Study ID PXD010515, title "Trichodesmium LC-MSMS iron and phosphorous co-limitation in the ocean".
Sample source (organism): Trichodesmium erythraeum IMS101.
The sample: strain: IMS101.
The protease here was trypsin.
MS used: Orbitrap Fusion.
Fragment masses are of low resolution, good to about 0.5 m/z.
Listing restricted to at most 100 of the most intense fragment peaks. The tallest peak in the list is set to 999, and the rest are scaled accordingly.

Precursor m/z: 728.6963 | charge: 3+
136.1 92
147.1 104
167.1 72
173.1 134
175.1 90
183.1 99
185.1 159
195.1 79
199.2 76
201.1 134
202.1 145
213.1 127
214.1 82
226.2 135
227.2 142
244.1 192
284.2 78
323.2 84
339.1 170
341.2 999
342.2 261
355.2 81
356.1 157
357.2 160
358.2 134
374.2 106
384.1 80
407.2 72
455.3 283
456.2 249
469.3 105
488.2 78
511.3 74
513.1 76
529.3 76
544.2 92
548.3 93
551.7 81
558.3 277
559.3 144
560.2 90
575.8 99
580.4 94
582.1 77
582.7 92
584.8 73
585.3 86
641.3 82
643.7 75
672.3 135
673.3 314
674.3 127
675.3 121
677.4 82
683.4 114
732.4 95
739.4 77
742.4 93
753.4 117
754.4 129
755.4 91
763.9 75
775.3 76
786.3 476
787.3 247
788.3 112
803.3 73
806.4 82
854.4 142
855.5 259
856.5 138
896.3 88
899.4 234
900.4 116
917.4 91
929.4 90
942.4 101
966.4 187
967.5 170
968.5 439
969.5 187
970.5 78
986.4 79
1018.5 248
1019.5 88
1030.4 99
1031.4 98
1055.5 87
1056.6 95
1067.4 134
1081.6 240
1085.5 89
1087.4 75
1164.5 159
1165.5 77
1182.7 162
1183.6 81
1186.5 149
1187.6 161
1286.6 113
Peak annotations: 147.1 y(1); 173.1 a(2); 201.1 b(2); 226.2 y(2)-H2O; 227.2 y(2)-NH3; 244.1 y(2); 284.2 b(3)-H2O; 323.2 y(3)-H2O; 341.2 y(3); 558.3 y(5); 584.8 b(13)-H2O^2; 673.3 y(6); 674.3 y(6) iso1; 732.4 y(15)^2; 775.3 y(16)^2; 786.3 y(7); 787.3 y(7) iso1; 899.4 y(8); 900.4 y(8) iso1; 942.4 y(19)^2; 1030.4 b(11); 1055.5 y(10); 1186.5 b(13)
Peptide: VTTFGESHGGGVGVIIDGC(+57.02)PPK (high)
Mods: carbamidomethylation on C19
Chemical formula: C95H150N26O31S
Error: -0.5 ppm
Matched intensity: 32%
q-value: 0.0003
Measured neutral mass: 2183.067 Da
Residues the ladder does not order: V1-T2, F4-E6, H8-G11, G18-C19